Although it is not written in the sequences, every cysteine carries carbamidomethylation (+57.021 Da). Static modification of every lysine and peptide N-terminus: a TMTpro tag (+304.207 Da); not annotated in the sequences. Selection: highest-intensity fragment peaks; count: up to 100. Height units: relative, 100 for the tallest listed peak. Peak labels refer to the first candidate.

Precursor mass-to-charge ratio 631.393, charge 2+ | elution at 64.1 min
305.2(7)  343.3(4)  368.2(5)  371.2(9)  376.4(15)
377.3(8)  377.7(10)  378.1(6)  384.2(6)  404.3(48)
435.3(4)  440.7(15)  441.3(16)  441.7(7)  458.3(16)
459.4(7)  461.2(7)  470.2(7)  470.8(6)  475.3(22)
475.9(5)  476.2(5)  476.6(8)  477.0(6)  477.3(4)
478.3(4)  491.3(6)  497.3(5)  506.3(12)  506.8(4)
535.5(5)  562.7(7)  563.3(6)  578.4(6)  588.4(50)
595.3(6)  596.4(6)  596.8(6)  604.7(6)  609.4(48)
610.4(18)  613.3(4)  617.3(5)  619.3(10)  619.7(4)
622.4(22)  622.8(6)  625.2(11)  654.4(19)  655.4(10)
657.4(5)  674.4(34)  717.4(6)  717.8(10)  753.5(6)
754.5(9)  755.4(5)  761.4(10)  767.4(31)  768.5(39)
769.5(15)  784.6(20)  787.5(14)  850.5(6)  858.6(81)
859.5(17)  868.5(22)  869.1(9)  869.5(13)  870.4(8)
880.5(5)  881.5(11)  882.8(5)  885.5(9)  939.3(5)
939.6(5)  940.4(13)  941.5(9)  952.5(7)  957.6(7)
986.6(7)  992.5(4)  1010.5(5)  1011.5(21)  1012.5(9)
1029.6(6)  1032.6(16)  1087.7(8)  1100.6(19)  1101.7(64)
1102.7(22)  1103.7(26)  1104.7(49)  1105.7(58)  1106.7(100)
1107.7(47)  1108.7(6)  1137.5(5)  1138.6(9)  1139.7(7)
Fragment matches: 376.4 = a1, 377.3 = y3, 404.3 = b1, 461.2 = y4-NH3, 475.3 = b2, 588.4 = b3, 622.4 = precursor-H2O^2, 674.4 = y6, 784.6 = b5, 787.5 = y7, 858.6 = y8, 859.5 = y8 13C, 885.5 = b6, 986.6 = b7, 1087.7 = b8
Likeliest peptide: VALPVTTTR
Certainty: firm
PTMs: only the fixed ones; Molecular formula: C50[13C]7H101N13[15N]2O16; Monoisotopic mass: 1260.7726 Da; Bonds covered: 7 of 8; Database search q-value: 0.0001; Measured neutral mass: 1260.771 Da; Order taken from the database: P4-V5

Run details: The sample originates from Streptomyces formicae. Conditions of this sample: material: whole-cell biomass; medium: SFM agar; time: 5 days growth. For digestion, trypsin was used. Spectra were acquired by CID fragmentation; the instrument was Orbitrap Eclipse. Fragment masses are of low resolution, good to about 0.5 m/z.